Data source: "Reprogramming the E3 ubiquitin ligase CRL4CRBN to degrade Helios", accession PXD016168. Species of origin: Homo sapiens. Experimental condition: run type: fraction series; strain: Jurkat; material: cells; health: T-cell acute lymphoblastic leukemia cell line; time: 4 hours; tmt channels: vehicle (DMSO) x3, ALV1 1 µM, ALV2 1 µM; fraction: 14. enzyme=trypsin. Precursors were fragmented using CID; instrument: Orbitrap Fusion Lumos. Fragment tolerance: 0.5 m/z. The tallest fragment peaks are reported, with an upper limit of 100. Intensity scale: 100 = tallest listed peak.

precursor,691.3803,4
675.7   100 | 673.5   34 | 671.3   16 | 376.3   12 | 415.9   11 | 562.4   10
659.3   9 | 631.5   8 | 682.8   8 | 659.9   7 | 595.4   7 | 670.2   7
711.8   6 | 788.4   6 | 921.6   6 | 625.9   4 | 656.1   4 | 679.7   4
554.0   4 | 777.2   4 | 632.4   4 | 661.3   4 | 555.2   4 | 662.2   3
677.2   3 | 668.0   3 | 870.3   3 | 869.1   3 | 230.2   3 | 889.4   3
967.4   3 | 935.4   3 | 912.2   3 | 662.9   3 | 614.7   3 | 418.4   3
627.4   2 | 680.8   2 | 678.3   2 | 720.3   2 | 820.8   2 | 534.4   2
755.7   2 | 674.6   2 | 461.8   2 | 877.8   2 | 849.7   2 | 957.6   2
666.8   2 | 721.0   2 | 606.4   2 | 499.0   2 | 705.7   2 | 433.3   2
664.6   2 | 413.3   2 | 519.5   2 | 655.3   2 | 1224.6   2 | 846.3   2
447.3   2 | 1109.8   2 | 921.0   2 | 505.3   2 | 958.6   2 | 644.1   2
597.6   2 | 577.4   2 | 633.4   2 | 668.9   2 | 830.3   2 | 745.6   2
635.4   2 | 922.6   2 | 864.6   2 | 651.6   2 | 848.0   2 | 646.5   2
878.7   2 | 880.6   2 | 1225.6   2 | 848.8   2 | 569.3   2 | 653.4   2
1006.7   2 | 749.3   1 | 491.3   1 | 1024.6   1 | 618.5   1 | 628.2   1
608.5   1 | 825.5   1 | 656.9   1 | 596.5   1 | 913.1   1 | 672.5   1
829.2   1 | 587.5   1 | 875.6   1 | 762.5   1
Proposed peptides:
1) [TMT6plex]-K[TMT6plex]QDLYM[Oxidation]WLSNSPHGPSAK[TMT6plex]	0.99
Modified residues: a TMT 6/10/11-plex tag on the N-terminus, a TMT 6/10/11-plex tag on K1, oxidation on M6 and a TMT 6/10/11-plex tag on K18; Elemental formula: C116[13C]12H199N28[15N]3O34S; Monoisotopic mass: 2761.4830 Da; Mass error: +3.3 ppm; Share of listed intensity explained: 16%; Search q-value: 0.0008; Source protein: Ribosome biogenesis protein BRX1 homolog (BRIX1, Q8TDN6); Residues: 123-140; Protein's organism: Homo sapiens
Fragment assignments: 671.3 is y5-NH3 | 376.3 is y1 | 415.9 is b3^2 | 562.4 is y9^2 | 631.5 is y4 | 632.4 is y4 isotope | 627.4 is b6^2 | 534.4 is y3 | 755.7 is y12^2